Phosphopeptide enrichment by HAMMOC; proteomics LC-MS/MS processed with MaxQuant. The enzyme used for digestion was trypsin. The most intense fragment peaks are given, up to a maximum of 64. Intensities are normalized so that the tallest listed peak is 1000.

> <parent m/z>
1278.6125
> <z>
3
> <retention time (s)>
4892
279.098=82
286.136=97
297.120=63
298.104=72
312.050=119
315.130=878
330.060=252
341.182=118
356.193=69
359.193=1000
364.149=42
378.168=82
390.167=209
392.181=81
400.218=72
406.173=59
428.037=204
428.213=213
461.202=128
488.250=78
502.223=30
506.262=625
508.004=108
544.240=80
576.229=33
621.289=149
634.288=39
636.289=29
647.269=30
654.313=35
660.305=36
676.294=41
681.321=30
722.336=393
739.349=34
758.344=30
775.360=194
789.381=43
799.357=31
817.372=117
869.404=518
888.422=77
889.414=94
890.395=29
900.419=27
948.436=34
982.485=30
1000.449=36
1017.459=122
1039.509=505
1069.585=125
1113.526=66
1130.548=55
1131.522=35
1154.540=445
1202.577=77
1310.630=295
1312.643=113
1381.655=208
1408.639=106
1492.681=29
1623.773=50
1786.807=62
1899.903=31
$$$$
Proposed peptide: ADQLPEYATNVNQLYDVLYNQAGVDGLFTDFPDK
ID confidence: 99%
Monoisotopic mass: 3832.8108 Da
Mass error: +1.3 ppm
Explained intensity: 76%
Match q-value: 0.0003
Order not shown by the fragments: A1-Q3, P5-E6, T9-V11, N12-V17, N20-Q21, G23-V24, P32-K34
Labelled peaks: [(359.193, "y3"), (506.262, "y4"), (621.289, "y5"), (722.336, "y6"), (869.404, "y7"), (982.485, "y8"), (1039.509, "y9"), (1154.540, "y10"), (1310.630, "y12"), (1381.655, "y13"), (1623.773, "y15"), (1786.807, "y16"), (1899.903, "y17"), (315.130, "b3"), (428.213, "b4"), (654.313, "b6"), (817.372, "b7"), (888.422, "b8"), (1202.577, "b11"), (341.182, "y3-H2O"), (488.250, "y4-H2O"), (1492.681, "y14-NH3"), (297.120, "b3-H2O"), (298.104, "b3-NH3"), (799.357, "b7-H2O"), (400.218, "a4"), (789.381, "a7"), (279.098, "YD internal"), (356.193, "NQL internal"), (364.149, "EYA internal"), (378.168, "YDV internal"), (390.167, "PEY internal"), (392.181, "LYD internal"), (406.173, "YNQ internal"), (461.202, "PEYA internal"), (676.294, "PEYATN internal")]